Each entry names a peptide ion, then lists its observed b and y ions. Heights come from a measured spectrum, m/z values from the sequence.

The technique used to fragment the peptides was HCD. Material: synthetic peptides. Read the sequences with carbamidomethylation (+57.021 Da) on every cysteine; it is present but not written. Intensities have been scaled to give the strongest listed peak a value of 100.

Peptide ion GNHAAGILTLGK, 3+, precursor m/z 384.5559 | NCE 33
204.134 [100] "y2" / 418.266 [77] "y4" / 508.226 [68] "b6" / 317.218 [58] "y3" / 621.310 [39] "b7" / 531.350 [38] "y5" / 380.168 [27] "b4" / 147.113 [27] "y1" /
309.131 [27] "b3" / 451.205 [14] "b5" / 266.179 [3] "y5^2"

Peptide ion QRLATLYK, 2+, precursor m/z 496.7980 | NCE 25
683.420 [100] "b6" / 846.483 [95] "b7" / 147.113 [55] "y1" / 310.176 [47] "y2" / 570.336 [15] "b5" / 708.429 [6] "y6" / 423.260 [6] "y3" / 524.308 [5] "y4" /
342.214 [5] "b6^2" / 469.288 [4] "b4" / 423.745 [4] "b7^2" / 595.345 [3] "y5" / 285.167 [3] "b2"

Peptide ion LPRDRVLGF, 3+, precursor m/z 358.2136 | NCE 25
454.277 [100] "b8^2" / 480.275 [100] "y8^2" / 425.767 [16] "b7^2" / 166.086 [15] "y1" / 319.690 [7] "b5^2" / 223.108 [6] "y2" / 369.224 [5] "b6^2" / 431.748 [2] "y7^2" /
482.272 [1] "b4" / 591.361 [1] "y5" / 706.388 [1] "y6" / 737.442 [1] "b6" / 211.144 [1] "b2"

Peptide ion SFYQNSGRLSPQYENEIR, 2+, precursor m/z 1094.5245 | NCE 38
288.203 [100] "y2" / 175.119 [90] "y1" / 1048.506 [81] "y8" / 531.289 [51] "y4" / 1135.538 [49] "y9" / 235.108 [43] "b2" / 1248.622 [37] "y10" / 1140.543 [32] "b10" /
398.171 [25] "b3" / 823.394 [25] "y6" / 940.427 [24] "b8" / 774.892 [12] "y13^2" / 660.331 [11] "y5" / 1365.655 [10] "b12" / 731.376 [10] "y12^2" / 417.246 [9] "y3" /
1053.511 [9] "b9" / 526.230 [9] "b4" / 951.453 [9] "y7" / 1657.760 [8] "b14" / 727.305 [4] "b6" / 640.273 [4] "b5" / 895.943 [4] "y15^2" / 977.474 [4] "y16^2" /
831.913 [3] "y14^2"

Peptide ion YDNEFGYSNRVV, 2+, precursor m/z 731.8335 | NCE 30
794.416 [100] "y7" / 941.484 [71] "y8" / 574.331 [36] "y5" / 737.394 [22] "y6" / 279.098 [21] "b2" / 393.140 [19] "b3" / 522.183 [17] "b4" / 1070.526 [16] "y9" /
1184.569 [11] "y10" / 487.299 [9] "y4" / 1299.596 [9] "y11" / 373.256 [5] "y3" / 669.251 [4] "b5" / 623.760 [4] "b10^2" / 217.155 [3] "y2" / 673.294 [2] "b11^2" /
889.336 [2] "b7" / 1246.512 [2] "b10"

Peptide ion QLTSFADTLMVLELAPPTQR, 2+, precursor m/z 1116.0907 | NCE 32
598.331 [100] "y5" / 1254.688 [22] "y11" / 1024.579 [22] "y9" / 669.368 [21] "y6" / 911.495 [17] "y8" / 1123.647 [16] "y10" / 782.452 [14] "y7" / 1654.883 [11] "y15" /
1583.846 [10] "y14" / 1468.819 [8] "y13" / 1367.771 [8] "y12" / 242.150 [7] "b2" / 175.119 [7] "y1" / 501.278 [5] "y4" / 1801.952 [3] "y16" / 1888.984 [3] "y17" /
1990.031 [2] "y18" / 343.198 [2] "b3" / 977.494 [2] "b9" / 1108.534 [1] "b10" / 1207.603 [1] "b11" / 303.178 [1] "y2"

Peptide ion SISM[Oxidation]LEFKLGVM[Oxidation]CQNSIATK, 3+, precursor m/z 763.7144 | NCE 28
927.976 [100] "y16^2" / 871.434 [86] "y15^2" / 1045.010 [75] "y18^2" / 806.913 [52] "y14^2" / 201.123 [50] "b2" / 319.198 [31] "y3" / 147.113 [30] "y1" / 921.446 [26] "y8" /
288.155 [24] "b3" / 1068.481 [23] "y9" / 1224.571 [23] "y11" / 1001.494 [22] "y17^2" / 733.379 [22] "y13^2" / 633.357 [16] "y6" / 248.160 [15] "y2" / 534.744 [15] "y9^2" /
669.331 [12] "y12^2" / 761.415 [12] "y7" / 519.314 [11] "y5" / 435.191 [6] "b4" / 548.275 [5] "b5"